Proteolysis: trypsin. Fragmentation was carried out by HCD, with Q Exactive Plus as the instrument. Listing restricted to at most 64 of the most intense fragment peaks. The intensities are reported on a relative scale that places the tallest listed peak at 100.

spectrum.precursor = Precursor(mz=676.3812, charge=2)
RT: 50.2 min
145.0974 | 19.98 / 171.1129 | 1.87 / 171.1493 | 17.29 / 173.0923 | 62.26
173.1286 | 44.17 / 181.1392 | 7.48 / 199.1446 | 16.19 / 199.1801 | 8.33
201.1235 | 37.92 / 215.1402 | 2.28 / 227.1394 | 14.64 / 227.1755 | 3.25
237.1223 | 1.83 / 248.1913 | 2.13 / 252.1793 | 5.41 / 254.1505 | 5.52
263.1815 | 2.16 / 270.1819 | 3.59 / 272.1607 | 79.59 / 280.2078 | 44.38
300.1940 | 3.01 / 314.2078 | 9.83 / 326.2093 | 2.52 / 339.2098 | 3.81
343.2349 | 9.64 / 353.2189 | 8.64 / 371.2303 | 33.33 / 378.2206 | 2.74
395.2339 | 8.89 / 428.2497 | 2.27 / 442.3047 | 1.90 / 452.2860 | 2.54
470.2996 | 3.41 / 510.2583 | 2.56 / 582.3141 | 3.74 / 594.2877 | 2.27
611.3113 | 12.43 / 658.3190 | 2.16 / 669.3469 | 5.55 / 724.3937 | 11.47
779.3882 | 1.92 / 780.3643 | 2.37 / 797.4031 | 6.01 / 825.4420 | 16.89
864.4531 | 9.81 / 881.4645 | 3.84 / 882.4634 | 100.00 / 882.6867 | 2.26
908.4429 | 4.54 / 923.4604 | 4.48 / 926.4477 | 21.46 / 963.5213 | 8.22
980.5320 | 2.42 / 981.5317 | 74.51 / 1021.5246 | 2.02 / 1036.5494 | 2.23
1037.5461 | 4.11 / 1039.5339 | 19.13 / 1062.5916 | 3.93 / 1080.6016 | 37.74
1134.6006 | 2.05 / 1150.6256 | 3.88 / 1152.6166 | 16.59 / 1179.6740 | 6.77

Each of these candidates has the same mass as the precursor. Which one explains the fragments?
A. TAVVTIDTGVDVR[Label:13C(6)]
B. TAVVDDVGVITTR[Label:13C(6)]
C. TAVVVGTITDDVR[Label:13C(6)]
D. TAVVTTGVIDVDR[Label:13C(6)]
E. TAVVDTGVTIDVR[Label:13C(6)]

Choice C (TAVVVGTITDDVR[Label:13C(6)]). b and y ions matched: 9 for A, 7 for B, 15 for C, 9 for D and 9 for E.

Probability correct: 0.99
Peak assignments: 145.0974 [a2]; 171.1129 [internal AV]; 171.1493 [internal VV-CO]; 173.0923 [b2]; 181.1392 [y1]; 199.1446 [internal VV]; 215.1402 [internal TI]; 254.1505 [b3-H2O]; 263.1815 [y2-NH3]; 270.1819 [internal AVV]; 272.1607 [b3]; 280.2078 [y2]; 343.2349 [a4]; 353.2189 [b4-H2O]; 371.2303 [b4]; 395.2339 [y3]; 442.3047 [a5]; 452.2860 [b5-H2O]; 470.2996 [b5]; 510.2583 [y4]; 594.2877 [y5-NH3]; 611.3113 [y5]; 724.3937 [y6]; 825.4420 [y7]; 864.4531 [y8-H2O]; 882.4634 [y8]; 963.5213 [y9-H2O]; 981.5317 [y9]; 1062.5916 [y10-H2O]; 1080.6016 [y10]; 1179.6740 [y11]